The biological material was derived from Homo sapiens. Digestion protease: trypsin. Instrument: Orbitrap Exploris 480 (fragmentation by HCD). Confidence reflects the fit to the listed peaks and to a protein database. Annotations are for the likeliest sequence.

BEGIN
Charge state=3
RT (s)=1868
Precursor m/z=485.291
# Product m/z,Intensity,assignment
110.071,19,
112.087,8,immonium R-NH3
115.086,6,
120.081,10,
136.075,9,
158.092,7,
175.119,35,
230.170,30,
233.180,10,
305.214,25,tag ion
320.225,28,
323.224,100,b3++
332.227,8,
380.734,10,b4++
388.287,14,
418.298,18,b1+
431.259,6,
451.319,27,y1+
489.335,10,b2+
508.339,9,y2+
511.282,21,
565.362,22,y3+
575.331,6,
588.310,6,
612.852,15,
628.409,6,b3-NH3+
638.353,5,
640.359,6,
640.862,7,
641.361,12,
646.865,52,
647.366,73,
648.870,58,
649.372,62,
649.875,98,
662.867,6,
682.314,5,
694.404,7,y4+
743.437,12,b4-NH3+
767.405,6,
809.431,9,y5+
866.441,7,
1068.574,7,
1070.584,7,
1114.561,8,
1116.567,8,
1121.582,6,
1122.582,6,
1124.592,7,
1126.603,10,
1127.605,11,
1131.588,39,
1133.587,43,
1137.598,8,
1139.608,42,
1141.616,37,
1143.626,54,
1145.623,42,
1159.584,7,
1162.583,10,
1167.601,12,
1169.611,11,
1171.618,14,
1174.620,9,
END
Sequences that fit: {"[+304.2071]-IARDEGGK[+304.2071]": "confident"}
Modified residues: a TMTpro tag on the N-terminus and a TMTpro tag on K8
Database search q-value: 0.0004
Protein match: ADP/ATP translocase 2 (SLC25A5, P05141)
Organism: Homo sapiens
Precursor neutral mass: 1452.851 Da